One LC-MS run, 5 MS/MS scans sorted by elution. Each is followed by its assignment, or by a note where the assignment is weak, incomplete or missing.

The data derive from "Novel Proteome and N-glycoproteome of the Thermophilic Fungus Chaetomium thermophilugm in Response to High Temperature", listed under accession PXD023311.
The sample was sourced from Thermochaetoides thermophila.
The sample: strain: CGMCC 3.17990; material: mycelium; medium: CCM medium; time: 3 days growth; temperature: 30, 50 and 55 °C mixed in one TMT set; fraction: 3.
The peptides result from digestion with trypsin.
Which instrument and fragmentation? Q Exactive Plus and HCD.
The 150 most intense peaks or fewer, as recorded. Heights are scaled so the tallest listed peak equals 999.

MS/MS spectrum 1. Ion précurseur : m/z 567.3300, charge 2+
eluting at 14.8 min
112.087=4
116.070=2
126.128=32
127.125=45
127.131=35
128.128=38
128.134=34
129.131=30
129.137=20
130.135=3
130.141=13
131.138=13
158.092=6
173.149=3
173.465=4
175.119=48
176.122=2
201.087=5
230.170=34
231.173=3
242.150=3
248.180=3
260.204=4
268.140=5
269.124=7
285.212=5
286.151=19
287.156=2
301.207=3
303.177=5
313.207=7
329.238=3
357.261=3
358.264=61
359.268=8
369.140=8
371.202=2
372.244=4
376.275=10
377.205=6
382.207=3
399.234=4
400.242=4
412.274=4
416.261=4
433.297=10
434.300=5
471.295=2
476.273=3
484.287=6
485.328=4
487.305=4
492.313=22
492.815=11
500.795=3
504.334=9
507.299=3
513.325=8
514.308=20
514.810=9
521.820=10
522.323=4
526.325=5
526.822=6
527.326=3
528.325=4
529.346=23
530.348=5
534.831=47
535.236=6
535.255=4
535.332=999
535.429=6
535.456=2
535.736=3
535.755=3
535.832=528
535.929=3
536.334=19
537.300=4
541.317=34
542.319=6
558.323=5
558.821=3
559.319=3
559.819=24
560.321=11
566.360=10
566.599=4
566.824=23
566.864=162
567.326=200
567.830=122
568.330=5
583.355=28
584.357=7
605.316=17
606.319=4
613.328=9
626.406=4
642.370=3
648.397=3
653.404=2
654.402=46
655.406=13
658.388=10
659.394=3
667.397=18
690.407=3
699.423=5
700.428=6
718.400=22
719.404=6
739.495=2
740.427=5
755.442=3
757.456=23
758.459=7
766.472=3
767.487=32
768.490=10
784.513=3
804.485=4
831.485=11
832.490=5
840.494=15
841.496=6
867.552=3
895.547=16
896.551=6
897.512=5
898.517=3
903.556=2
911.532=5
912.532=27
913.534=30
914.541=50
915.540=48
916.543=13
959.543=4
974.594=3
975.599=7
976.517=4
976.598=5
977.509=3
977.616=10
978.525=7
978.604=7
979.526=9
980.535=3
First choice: (+229.16)-M(+15.99)VEIIQR
Assignment confidence: 0.45
Also possible: (+229.16)-M(+15.99)VELLQR, probability 0.45
These differ only by I and L, which have the same mass.
Assigned peaks (first sequence): immonium R-NH3 (112.087); tag reporter (126.128); tag reporter (127.125); tag reporter (127.131); tag reporter (128.128); tag reporter (128.134); tag reporter (129.131); tag reporter (129.137); tag reporter (130.135); tag reporter (130.141); tag reporter (131.138); y1-NH3 (158.092); y1 (175.119); y1 13C (176.122); intact tag (230.170); intact tag 13C (231.173); y2-NH3 (286.151); y2-NH3 13C (287.156); y2 (303.177); b1 (377.205); y3-NH3 (399.234); b2-CH4SO (412.274); y3 (416.261); b2 (476.273); y4 (529.346); y4 13C (530.348); precursor-CH4SO^2+ (535.332); b3-CH4SO (541.317); b3-CH4SO 13C (542.319); precursor-H2O^2+ (558.323); precursor-H2O^2+ 13C (558.821); precursor-H2O^2+ 13C2 (559.319); b3 (605.316); b3 13C (606.319); b4-CH4SO (654.402); b4-CH4SO 13C (655.406); y5 (658.388); y5 13C (659.394); a4 (690.407); b4 (718.400); b4 13C (719.404); y6-NH3 (740.427); y6 (757.456); y6 13C (758.459); b5-CH4SO (767.487); b5-CH4SO 13C (768.490); b5 (831.485); b5 13C (832.490); b6-CH4SO (895.547); b6-CH4SO 13C (896.551); b6 (959.543)

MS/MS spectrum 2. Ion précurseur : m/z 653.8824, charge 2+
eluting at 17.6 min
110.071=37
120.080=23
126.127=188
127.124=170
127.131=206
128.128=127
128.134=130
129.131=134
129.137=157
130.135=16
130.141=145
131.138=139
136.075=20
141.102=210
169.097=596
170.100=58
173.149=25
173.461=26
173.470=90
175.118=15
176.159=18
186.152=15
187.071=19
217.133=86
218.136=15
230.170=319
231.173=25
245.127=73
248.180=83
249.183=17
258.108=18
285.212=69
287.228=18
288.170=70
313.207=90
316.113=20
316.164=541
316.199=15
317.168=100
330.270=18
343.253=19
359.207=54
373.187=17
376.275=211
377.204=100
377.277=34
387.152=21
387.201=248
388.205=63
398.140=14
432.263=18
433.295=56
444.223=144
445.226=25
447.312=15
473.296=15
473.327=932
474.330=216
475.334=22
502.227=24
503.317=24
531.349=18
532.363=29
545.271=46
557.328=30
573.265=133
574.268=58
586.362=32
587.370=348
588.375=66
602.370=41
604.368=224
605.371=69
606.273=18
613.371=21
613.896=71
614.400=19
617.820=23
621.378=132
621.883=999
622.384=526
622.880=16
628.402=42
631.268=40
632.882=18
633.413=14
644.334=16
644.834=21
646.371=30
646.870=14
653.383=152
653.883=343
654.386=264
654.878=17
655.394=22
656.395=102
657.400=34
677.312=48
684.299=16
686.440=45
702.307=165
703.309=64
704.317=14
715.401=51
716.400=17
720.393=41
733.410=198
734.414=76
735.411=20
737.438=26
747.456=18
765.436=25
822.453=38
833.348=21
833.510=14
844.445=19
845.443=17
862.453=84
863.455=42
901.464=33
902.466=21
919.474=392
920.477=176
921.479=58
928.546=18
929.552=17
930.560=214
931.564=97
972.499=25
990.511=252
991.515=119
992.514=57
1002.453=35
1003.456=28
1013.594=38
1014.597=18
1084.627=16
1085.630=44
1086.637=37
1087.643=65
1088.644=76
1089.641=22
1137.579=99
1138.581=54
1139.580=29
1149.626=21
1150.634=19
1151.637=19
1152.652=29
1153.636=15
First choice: (+229.16)-M(+15.99)PFVPNK(+229.16)
Assignment confidence: 0.90
Mods: a TMT 6/10/11-plex tag on the N-terminus, oxidation on M1 and a TMT 6/10/11-plex tag on K7 | Chemical formula: C55[13C]8H101N11[15N]2O14S | From protein: Aminomethyltransferase (CTHT_0009890, G0S0G0) | Protein's organism: Chaetomium thermophilum | Residues whose order the peaks leave open: P5-N6
Assigned peaks: immonium F (120.080); tag reporter (126.127); tag reporter (127.124); tag reporter (127.131); tag reporter (128.128); tag reporter (128.134); tag reporter (129.131); tag reporter (129.137); tag reporter (130.135); tag reporter (130.141); tag reporter (131.138); intact tag (230.170); intact tag 13C (231.173); y1 (376.275); b1 (377.204); y1 13C (377.277); y2-NH3 (473.296); b3-CH4SO (557.328); y3 (587.370); y3 13C (588.375); precursor-CH4SO^2+ (621.883); precursor-CH4SO^2+ 13C (622.384); precursor^2+ (653.883); precursor^2+ 13C (654.386); b4-CH4SO (656.395); b4-CH4SO 13C (657.400); y4 (686.440); b4 (720.393); y5 (833.510); y6 (930.560); y6 13C (931.564)

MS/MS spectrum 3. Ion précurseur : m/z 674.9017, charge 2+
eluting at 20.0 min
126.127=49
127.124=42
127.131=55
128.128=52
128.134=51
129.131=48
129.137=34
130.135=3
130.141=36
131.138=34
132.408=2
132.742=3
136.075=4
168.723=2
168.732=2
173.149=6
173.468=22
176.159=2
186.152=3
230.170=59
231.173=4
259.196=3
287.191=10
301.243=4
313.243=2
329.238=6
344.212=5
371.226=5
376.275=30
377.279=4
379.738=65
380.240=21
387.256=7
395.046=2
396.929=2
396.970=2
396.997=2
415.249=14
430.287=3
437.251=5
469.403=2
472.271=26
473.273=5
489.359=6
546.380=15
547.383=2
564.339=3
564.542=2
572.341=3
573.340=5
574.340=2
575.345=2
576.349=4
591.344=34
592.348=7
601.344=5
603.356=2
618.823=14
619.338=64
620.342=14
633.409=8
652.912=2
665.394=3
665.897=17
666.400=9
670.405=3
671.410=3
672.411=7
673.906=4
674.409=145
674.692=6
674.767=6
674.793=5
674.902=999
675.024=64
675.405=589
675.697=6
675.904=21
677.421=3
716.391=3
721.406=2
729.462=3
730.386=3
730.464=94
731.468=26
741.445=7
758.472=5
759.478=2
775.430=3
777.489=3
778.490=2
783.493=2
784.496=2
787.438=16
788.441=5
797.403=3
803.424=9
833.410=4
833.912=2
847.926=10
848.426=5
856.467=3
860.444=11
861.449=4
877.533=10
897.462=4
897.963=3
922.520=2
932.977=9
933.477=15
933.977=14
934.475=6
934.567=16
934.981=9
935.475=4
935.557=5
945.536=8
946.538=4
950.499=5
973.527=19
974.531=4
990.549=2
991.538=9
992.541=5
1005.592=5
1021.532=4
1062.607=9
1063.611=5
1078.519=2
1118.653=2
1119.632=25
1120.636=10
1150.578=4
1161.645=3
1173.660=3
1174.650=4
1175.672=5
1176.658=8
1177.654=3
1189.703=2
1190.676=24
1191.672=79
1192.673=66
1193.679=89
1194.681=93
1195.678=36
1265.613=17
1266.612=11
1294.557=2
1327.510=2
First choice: (+229.16)-GGAGFPSGLK(+229.16)
Assignment confidence: 0.99
Mods: a TMT 6/10/11-plex tag on the N-terminus and a TMT 6/10/11-plex tag on K10 | Chemical formula: C56[13C]8H103N13[15N]2O16 | From protein: NADH dehydrogenase [ubiquinone] flavoprotein 1, mitochondrial (CTHT_0040970, G0SA46) | Protein's organism: Chaetomium thermophilum | Residues whose order the peaks leave open: none
Assigned peaks: tag reporter (126.127); tag reporter (127.124); tag reporter (127.131); tag reporter (128.128); tag reporter (128.134); tag reporter (129.131); tag reporter (129.137); tag reporter (130.135); tag reporter (130.141); tag reporter (131.138); intact tag (230.170); intact tag 13C (231.173); a1 (259.196); b1 (287.191); b2 (344.212); y1 (376.275); y1 13C (377.279); a3 (387.256); b3 (415.249); b4 (472.271); b4 13C (473.273); y2 (489.359); y3 (546.380); y3 13C (547.383); a5 (591.344); a5 13C (592.348); b5 (619.338); b5 13C (620.342); y4 (633.409); precursor-H2O^2+ (665.897); precursor-H2O^2+ 13C (666.400); precursor^2+ (674.902); precursor^2+ 13C (675.405); precursor^2+ 13C2 (675.904); b6 (716.391); y5 (730.464); y5 13C (731.468); a7 (775.430); b7 (803.424); b8 (860.444); b8 13C (861.449); y6 (877.533); a9 (945.536); a9 13C (946.538); b9 (973.527); b9 13C (974.531); y8 (1005.592); y9 (1062.607); y9 13C (1063.611)

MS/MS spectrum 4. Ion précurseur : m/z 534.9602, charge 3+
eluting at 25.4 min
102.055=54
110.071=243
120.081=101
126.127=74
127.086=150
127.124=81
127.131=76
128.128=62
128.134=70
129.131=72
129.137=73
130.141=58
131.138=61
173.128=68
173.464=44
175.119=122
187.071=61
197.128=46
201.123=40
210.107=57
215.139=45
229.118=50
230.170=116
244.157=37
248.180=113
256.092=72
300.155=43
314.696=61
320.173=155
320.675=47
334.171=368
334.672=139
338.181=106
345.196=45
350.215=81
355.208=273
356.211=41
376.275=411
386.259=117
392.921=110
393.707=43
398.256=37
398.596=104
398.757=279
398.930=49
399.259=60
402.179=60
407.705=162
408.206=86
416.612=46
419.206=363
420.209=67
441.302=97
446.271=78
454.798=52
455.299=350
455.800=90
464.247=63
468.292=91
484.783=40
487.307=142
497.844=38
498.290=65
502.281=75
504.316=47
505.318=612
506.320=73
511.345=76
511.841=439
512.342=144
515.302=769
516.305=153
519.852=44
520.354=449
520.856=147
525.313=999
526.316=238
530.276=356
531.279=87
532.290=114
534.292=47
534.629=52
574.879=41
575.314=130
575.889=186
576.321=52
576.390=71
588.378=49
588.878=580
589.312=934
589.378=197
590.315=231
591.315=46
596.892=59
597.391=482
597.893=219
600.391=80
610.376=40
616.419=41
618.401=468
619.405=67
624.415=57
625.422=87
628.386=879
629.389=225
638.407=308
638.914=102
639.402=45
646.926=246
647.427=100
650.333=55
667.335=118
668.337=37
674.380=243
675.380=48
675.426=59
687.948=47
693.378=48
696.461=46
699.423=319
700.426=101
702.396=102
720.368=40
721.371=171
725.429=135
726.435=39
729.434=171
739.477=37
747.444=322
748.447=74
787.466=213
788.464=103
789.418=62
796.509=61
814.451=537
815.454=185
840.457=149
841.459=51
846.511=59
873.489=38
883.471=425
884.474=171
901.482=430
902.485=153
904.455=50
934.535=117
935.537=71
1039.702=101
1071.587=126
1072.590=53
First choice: (+229.16)-GVELADSLGLPM(+15.99)R
Assignment confidence: 0.99
Mods: a TMT 6/10/11-plex tag on the N-terminus and oxidation on M12 | Chemical formula: C66[13C]4H120N17[15N]O22S | From protein: N-acetyltransferase-like protein (CTHT_0055410, G0SC02) | Protein's organism: Chaetomium thermophilum | Residues whose order the peaks leave open: G1-V2, P11-M12
Assigned peaks: immonium E (102.055); tag reporter (126.127); tag reporter (127.124); tag reporter (127.131); tag reporter (128.128); tag reporter (128.134); tag reporter (129.131); tag reporter (129.137); tag reporter (130.141); tag reporter (131.138); y1 (175.119); y3^2+ (210.107); intact tag (230.170); LAD internal (300.155); y3-CH4SO (355.208); y3-CH4SO 13C (356.211); b2 (386.259); y3-NH3 (402.179); y3 (419.206); y3 13C (420.209); y4-CH4SO (468.292); a3 (487.307); b3 (515.302); b3 13C (516.305); y5-CH4SO (525.313); y5-CH4SO 13C (526.316); y4 (532.290); y5 (589.312); y5 13C (590.315); y5 13C2 (591.315); a4 (600.391); b4-H2O (610.376); b4 (628.386); b4 13C (629.389); y12-NH3^2+ (650.333); b5 (699.423); b5 13C (700.426); y6 (702.396); y7-CH4SO (725.429); y7-CH4SO 13C (726.435); b6 (814.451); b6 13C (815.454); y8-CH4SO (840.457); y8-CH4SO 13C (841.459); a7 (873.489); b7-H2O (883.471); b7-H2O 13C (884.474); b7 (901.482); b7 13C (902.485); y8 (904.455); b9 (1071.587); b9 13C (1072.590)

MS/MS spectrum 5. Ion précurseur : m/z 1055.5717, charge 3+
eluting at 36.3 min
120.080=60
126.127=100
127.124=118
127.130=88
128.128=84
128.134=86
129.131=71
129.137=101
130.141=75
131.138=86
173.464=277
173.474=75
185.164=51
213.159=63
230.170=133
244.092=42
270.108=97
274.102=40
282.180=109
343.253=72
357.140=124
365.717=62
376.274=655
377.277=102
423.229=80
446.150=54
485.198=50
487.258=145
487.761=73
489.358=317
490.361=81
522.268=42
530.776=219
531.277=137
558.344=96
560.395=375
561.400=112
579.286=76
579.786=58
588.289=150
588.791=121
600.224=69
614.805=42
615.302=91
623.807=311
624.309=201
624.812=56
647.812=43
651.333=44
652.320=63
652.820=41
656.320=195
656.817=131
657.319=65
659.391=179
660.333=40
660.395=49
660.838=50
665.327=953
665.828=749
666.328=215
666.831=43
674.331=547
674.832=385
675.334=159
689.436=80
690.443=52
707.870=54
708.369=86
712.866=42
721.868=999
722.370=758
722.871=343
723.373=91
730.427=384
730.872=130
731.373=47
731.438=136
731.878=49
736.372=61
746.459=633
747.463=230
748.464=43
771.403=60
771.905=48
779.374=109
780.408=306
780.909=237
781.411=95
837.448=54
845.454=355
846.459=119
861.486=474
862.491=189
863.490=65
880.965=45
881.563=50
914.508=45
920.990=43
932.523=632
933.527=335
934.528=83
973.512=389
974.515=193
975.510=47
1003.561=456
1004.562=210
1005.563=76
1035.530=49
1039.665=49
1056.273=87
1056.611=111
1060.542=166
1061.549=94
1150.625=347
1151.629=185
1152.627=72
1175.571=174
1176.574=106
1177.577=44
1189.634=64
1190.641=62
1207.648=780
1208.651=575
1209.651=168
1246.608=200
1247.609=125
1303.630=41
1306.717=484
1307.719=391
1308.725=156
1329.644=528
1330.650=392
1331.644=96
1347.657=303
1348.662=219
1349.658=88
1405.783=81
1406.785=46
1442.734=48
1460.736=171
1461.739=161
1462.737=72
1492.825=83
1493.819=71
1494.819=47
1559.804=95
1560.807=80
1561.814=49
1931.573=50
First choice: (+229.16)-IGGTTADQSDATIVLSVVGFAADGEALK(+229.16)
Assignment confidence: 0.99
Mods: a TMT 6/10/11-plex tag on the N-terminus and a TMT 6/10/11-plex tag on K28 | Chemical formula: C133[13C]8H232N32[15N]2O47 | From protein: Putative proteasome protein (CTHT_0010260, G0S0J7) | Protein's organism: Chaetomium thermophilum | Residues whose order the peaks leave open: G2-T4
Assigned peaks: immonium F (120.080); tag reporter (126.127); tag reporter (127.124); tag reporter (127.130); tag reporter (128.128); tag reporter (128.134); tag reporter (129.131); tag reporter (129.137); tag reporter (130.141); tag reporter (131.138); IV-CO internal (185.164); IV internal (213.159); intact tag (230.170); DQ internal (244.092); SDA internal (274.102); b1 (343.253); y1 (376.274); y1 13C (377.277); DQSD internal (446.150); y2 (489.358); y2 13C (490.361); b4 (558.344); y3 (560.395); y3 13C (561.400); b5 (659.391); b5 13C (660.395); y4 (689.436); y4 13C (690.443); b6 (730.427); y5 (746.459); y5 13C (747.463); y5 13C2 (748.464); b7 (845.454); b7 13C (846.459); y6 (861.486); y6 13C (862.491); y6 13C2 (863.490); y7-H2O (914.508); y7 (932.523); y7 13C (933.527); y7 13C2 (934.528); b8 (973.512); b8 13C (974.515); y8 (1003.561); y8 13C (1004.562); y8 13C2 (1005.563); b9 (1060.542); b9 13C (1061.549); y9 (1150.625); y9 13C (1151.629); y9 13C2 (1152.627); b10 (1175.571); b10 13C (1176.574); b10 13C2 (1177.577); y10-H2O (1189.634); y10-H2O 13C (1190.641); y10 (1207.648); y10 13C (1208.651); y10 13C2 (1209.651); b11 (1246.608); b11 13C (1247.609); y11 (1306.717); y11 13C (1307.719); y11 13C2 (1308.725); b12-H2O (1329.644); b12-H2O 13C (1330.650); b12-H2O 13C2 (1331.644); b12 (1347.657); b12 13C (1348.662); b12 13C2 (1349.658); y12 (1405.783); y12 13C (1406.785); b13-H2O (1442.734); b13 (1460.736); b13 13C (1461.739); b13 13C2 (1462.737); y13 (1492.825); y13 13C (1493.819); y13 13C2 (1494.819); b14 (1559.804); b14 13C (1560.807); b14 13C2 (1561.814)